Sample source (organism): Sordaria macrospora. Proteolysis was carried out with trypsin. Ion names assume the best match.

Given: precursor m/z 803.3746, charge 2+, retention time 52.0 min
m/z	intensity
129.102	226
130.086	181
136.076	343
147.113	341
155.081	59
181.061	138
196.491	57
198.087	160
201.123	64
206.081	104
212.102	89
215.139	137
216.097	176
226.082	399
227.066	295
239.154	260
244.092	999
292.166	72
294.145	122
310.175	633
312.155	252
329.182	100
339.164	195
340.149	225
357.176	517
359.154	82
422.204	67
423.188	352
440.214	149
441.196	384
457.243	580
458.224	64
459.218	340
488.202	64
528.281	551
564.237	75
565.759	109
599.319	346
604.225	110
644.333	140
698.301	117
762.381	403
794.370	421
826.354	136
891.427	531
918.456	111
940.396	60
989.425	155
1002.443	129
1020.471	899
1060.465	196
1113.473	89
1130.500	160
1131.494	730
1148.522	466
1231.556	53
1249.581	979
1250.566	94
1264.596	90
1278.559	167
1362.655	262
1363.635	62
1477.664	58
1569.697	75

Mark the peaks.
147.113: y1, 310.175: y2, 457.243: y3, 528.281: y4, 599.319: y5, 762.381: y6, 891.427: y7, 1020.471: y8, 1148.522: y9, 1249.581: y10, 1362.655: y11, 244.092: b2, 357.176: b3, 458.224: b4, 129.102: y1-H2O, 130.086: y1-NH3, 292.166: y2-H2O, 565.759: y9-H2O^2, 1231.556: y10-H2O, 226.082: b2-H2O, 227.066: b2-NH3, 339.164: b3-H2O, 340.149: b3-NH3, 440.214: b4-H2O, 441.196: b4-NH3, 698.301: b6-NH3, 826.354: b7-H2O, 989.425: b8-H2O, 1060.465: b9-H2O, 1131.494: b10-H2O, 1278.559: b11-H2O, 216.097: a2, 329.182: a3, 794.370: parent-H2O^2, 215.139: IT internal, 359.154: TQE internal, 488.202: TQEE internal, 136.076: imm(Y)

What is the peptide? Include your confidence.
QDITQEEYAAFYK
Certainty: 0.99